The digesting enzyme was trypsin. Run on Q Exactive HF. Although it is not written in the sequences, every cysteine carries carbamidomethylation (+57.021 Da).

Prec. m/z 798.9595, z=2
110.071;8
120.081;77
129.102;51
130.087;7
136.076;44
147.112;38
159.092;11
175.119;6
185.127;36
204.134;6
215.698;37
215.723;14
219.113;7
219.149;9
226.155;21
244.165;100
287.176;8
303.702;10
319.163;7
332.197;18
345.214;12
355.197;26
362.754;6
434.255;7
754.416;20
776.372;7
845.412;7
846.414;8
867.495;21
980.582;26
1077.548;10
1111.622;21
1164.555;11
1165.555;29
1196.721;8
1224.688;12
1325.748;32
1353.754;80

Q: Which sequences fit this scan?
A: RNEILQLLMLEPK
Estimated probability: 0.99

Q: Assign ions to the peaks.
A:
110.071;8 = ?
120.081;77 = ?
129.102;51 = y(1)-H2O
130.087;7 = y(1)-NH3
136.076;44 = ?
147.112;38 = y(1)
159.092;11 = ?
175.119;6 = ?
185.127;36 = ?
204.134;6 = ?
215.698;37 = ?
215.723;14 = ?
219.113;7 = ?
219.149;9 = ?
226.155;21 = y(2)-H2O
244.165;100 = y(2)
287.176;8 = ?
303.702;10 = ?
319.163;7 = ?
332.197;18 = ?
345.214;12 = ?
355.197;26 = y(3)-H2O
362.754;6 = ?
434.255;7 = b(7)^2
754.416;20 = b(6)
776.372;7 = ?
845.412;7 = ?
846.414;8 = ?
867.495;21 = b(7)
980.582;26 = b(8)
1077.548;10 = ?
1111.622;21 = b(9)
1164.555;11 = ?
1165.555;29 = ?
1196.721;8 = ?
1224.688;12 = ?
1325.748;32 = a(11)
1353.754;80 = b(11)

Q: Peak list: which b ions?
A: b6, b7, b8, b9 and b11.